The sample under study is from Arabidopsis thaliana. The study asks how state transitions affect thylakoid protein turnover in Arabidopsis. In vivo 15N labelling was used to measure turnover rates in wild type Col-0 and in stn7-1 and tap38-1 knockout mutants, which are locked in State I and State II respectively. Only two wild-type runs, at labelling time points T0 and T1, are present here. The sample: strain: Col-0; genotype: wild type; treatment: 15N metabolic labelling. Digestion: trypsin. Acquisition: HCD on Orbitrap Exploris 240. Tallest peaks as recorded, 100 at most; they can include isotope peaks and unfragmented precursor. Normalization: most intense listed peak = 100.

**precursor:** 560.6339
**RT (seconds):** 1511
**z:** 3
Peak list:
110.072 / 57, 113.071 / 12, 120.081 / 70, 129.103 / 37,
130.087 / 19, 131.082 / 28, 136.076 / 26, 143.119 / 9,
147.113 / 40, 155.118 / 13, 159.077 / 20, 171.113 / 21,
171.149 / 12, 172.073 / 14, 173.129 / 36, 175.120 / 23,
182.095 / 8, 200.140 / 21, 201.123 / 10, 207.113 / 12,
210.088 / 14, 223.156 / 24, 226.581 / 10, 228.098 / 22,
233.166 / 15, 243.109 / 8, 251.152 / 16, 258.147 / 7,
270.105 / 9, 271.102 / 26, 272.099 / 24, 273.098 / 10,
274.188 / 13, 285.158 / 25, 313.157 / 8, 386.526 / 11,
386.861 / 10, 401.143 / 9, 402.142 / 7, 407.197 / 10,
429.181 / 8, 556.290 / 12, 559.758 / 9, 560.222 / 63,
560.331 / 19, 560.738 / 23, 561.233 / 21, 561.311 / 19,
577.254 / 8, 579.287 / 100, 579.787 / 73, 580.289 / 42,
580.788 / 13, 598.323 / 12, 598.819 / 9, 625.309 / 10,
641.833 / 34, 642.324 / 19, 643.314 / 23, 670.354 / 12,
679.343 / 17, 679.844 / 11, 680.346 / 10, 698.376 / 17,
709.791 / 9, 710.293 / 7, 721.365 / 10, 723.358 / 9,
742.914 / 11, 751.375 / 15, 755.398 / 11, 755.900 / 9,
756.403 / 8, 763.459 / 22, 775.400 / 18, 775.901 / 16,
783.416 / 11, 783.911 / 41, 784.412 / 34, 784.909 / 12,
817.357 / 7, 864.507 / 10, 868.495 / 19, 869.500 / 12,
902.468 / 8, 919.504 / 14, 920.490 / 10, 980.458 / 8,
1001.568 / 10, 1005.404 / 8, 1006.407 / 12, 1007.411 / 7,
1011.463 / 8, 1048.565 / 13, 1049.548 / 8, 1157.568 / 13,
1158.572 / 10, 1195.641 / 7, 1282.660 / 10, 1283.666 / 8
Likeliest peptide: IGNLSFQ(deam)NYRPNKK
Assignment confidence: probable, 85%
Runners-up: IGNLSFQN(deam)YRPNKK (outside chance, 10%)
The doubt is over which residue is modified.
Modified residues: deamidation on Q7; Mass error: +0.5 ppm; Share of listed intensity explained: 29%; Backbone bonds with an ion: 8 of 13; Precursor neutral mass: 1678.880 Da; Stretches of unproven order: N8-K13
Assignments for the leading candidate:
mz,ion
120.081,F immonium
783.911,y13(2+)
147.113,y1
129.103,y1-H2O
784.412,y13(2+) M+1
641.833,y10(2+)
136.076,Y immonium
285.158,b3
171.113,b2
130.087,y1-NH3
775.400,y13-NH3(2+)
698.376,y11(2+)
775.901,y13-NH3(2+) M+1
919.504,y7
1048.565,y8
784.909,y13(2+) M+2
598.323,y9(2+)
755.398,y12(2+)
1282.660,y10
755.900,y12(2+) M+1
143.119,a2
1283.666,y10 M+1
756.403,y12(2+) M+2
1195.641,y9